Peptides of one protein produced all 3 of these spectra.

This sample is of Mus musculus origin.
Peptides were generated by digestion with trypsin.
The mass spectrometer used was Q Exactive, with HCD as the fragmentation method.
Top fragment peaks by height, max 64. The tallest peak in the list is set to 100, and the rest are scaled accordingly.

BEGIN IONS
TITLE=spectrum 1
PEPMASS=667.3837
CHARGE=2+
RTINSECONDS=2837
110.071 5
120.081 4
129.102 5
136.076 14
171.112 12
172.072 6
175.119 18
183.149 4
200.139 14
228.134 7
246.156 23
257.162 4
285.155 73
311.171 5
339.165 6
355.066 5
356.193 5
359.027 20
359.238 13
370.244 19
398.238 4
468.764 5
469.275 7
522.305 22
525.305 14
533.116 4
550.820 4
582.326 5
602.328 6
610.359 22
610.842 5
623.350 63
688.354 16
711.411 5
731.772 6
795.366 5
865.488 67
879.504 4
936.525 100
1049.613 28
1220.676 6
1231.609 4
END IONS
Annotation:
m/z 175.119: y1 +R
m/z 246.156: y2 +A
m/z 359.238: y3 +L
m/z 522.305: y4 +Y
m/z 623.350: y5 +T
m/z 865.488: y6 +K[+114.0429]
m/z 936.525: y7 +A
m/z 468.764: y7²⁺
m/z 1049.613: y8 +L
m/z 525.305: y8²⁺
m/z 582.326: y9²⁺ +N
m/z 1220.676: y10 +G
m/z 610.842: y10²⁺
m/z 171.112: b2 +LG
m/z 285.155: b3 +N
m/z 398.238: b4 +L
m/z 469.275: b5 +A
m/z 711.411: b6 +K[+114.0429]
m/z 602.328: y10-NH3²⁺
m/z 257.162: a3
m/z 370.244: a4
m/z 172.072: internal-GN
m/z 200.139: internal-NL-CO
m/z 228.134: internal-NL
m/z 356.193: internal-GNLA
m/z 136.076: Imm-Y
Matches: {"LGNLAK[+114.0429]TYLAR": "99%"}

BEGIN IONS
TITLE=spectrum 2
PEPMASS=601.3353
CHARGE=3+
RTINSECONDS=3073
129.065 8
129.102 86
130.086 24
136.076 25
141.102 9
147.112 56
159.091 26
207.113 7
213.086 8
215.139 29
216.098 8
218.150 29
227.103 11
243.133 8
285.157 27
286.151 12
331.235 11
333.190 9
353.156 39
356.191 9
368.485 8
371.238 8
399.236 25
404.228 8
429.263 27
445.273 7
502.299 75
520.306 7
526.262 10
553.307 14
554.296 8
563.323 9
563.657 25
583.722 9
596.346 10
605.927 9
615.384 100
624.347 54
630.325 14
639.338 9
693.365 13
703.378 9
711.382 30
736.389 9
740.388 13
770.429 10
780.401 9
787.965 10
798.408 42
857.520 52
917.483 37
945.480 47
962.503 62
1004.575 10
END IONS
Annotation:
m/z 147.112: y1 +K
m/z 218.150: y2 +A
m/z 331.235: y3 +L
m/z 445.273: y4 +N
m/z 502.299: y5 +G
m/z 615.384: y6 +L
m/z 857.520: y7 +K[+114.0429]
m/z 429.263: y7²⁺
m/z 1004.575: y8 +F
m/z 286.151: b2 +ER
m/z 399.236: b3 +I
m/z 553.307: b5 +PG
m/z 624.347: b6 +A
m/z 711.382: b7 +S
m/z 356.191: b7²⁺
m/z 798.408: b8 +S
m/z 945.480: b9 +F
m/z 736.389: b13²⁺
m/z 129.102: y1-H2O
m/z 130.086: y1-NH3
m/z 693.365: b7-H2O
m/z 780.401: b8-H2O
m/z 371.238: a3
m/z 917.483: a9
m/z 129.065: internal-GA
m/z 216.098: internal-GAS
m/z 285.157: internal-LGN
Matches: {"ERIPGASSFK[+114.0429]LGNLAK": "99%"}

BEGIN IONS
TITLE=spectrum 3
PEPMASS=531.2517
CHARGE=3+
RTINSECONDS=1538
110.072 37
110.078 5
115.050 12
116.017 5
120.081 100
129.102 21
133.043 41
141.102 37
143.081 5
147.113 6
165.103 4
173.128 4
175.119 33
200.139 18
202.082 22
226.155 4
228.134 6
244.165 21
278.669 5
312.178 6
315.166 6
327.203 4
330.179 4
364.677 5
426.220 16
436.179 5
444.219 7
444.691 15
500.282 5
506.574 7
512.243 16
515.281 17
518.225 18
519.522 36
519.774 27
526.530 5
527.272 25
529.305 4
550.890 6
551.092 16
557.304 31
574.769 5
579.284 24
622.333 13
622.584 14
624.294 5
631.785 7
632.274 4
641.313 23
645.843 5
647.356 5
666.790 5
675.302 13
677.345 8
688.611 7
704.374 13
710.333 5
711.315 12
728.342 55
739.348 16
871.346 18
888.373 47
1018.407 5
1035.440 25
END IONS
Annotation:
m/z 175.119: y1 +R
m/z 312.178: y2 +H
m/z 426.220: y3 +N
m/z 527.272: y4 +T
m/z 641.313: y5 +N
m/z 728.342: y6 +S
m/z 364.677: y6²⁺
m/z 888.373: y7 +C[+57.0215]
m/z 444.691: y7²⁺
m/z 1035.440: y8 +F
m/z 518.225: y8²⁺
m/z 574.769: y9²⁺ +I
m/z 631.785: y10²⁺ +N
m/z 675.302: y11²⁺ +S
m/z 330.179: b2 +K[+114.0429]S
m/z 444.219: b3 +N
m/z 557.304: b4 +I
m/z 704.374: b5 +F
m/z 624.294: y5-NH3
m/z 710.333: y6-H2O
m/z 711.315: y6-NH3
m/z 871.346: y7-NH3
m/z 436.179: y7-NH3²⁺
m/z 1018.407: y8-NH3
m/z 666.790: y11-NH3²⁺
m/z 632.274: b10-NH3²⁺
m/z 200.139: internal-NI-CO
m/z 202.082: internal-SN
m/z 228.134: internal-NI
m/z 315.166: internal-SNI
m/z 110.072: Imm-H
m/z 120.081: Imm-F
m/z 133.043: Imm-C(cam)
Matches: {"K[+114.0429]SNIFC[+57.0215]SNTNHR": "99%"}

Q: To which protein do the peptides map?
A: Protein PML (Pml, Q60953).

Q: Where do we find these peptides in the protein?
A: KSNIFCSNTNHR (188-199), ERIPGASSFKLGNLAK (725-740), LGNLAKTYLAR (735-745).

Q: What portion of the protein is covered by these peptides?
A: Coverage = 33/885 residues = 4%.